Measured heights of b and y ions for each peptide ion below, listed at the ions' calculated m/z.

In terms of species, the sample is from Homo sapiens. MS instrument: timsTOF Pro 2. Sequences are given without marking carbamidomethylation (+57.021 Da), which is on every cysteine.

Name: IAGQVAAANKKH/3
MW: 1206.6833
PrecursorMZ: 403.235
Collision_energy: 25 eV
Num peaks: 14
284.172 20 y2
334.696 76 y6 2+
370.214 49 y7 2+
412.267 48 y3
419.748 55 y8 2+
512.288 72 y10 2+
526.310 39 y4
540.314 47 b6
547.807 77 y11 2+
597.347 33 y5
668.384 11 y6
682.388 35 b8
739.421 100 y7
838.489 67 y8

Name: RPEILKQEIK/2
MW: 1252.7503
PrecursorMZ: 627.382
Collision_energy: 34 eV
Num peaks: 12
260.197 98 y2
383.204 100 b3
389.239 14 y3
496.288 61 b4
517.298 27 y4
609.372 58 b5
737.467 73 b6
865.525 61 b7
871.561 32 y7
994.568 50 b8
1097.656 27 y9
1107.652 32 b9

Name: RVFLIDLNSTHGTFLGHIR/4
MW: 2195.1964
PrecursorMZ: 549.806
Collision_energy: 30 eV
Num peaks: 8
403.245 52 b3
482.283 60 y4
516.329 37 b4
595.367 50 y5
629.413 39 b5
742.436 100 y6
744.440 40 b6
900.505 16 y8

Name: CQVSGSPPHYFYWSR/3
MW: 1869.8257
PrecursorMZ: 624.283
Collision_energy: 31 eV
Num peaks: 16
289.096 29 b2
388.165 12 b3
448.230 32 y3
529.746 39 y7 2+
611.294 65 y4
626.799 100 y9 2+
670.315 41 y10 2+
698.825 31 y11 2+
716.303 62 b7
742.341 25 y12 2+
758.362 24 y5
921.425 12 y6
1058.484 18 y7
1155.537 23 y8
1252.590 40 y9
1396.643 65 y11

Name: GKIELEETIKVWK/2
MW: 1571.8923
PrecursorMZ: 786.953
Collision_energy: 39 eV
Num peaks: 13
299.208 78 b3
333.192 65 y2
428.250 62 b4
432.261 29 y3
541.334 87 b5
799.420 25 b7
903.530 84 y7
1013.551 100 b9
1032.572 67 y8
1145.656 27 y9
1240.715 68 b11
1274.699 63 y10
1387.783 15 y11

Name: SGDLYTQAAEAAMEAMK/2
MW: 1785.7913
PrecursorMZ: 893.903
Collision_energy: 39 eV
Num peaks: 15
349.190 66 y3
373.172 96 b4
536.235 37 b5
609.273 87 y5
637.283 19 b6
680.311 100 y6
751.348 19 y7
765.341 15 b7
880.390 16 y8
907.416 71 b9
951.427 35 y9
1022.465 50 y10
1150.523 84 y11
1251.571 38 y12
1414.634 31 y13

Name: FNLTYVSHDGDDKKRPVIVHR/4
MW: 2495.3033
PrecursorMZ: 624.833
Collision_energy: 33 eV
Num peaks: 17
262.119 45 b2
312.178 44 y2
375.203 7 b3
411.246 31 y3
438.780 17 y7 2+
524.330 7 y4
566.875 100 y9 2+
624.388 32 y10 2+
710.413 75 y12 2+
720.452 60 y6
767.926 7 y13 2+
836.456 15 y14 2+
879.972 60 y15 2+
929.506 18 y16 2+
1011.037 15 y17 2+
1061.561 36 y18 2+
1077.500 21 b9

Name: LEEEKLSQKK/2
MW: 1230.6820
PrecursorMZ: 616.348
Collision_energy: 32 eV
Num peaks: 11
372.177 89 b3
403.266 39 y3
490.298 48 y4
501.219 12 b4
603.382 10 y5
629.314 100 b5
731.477 48 y6
742.398 23 b6
860.520 10 y7
989.563 68 y8
1085.584 45 b9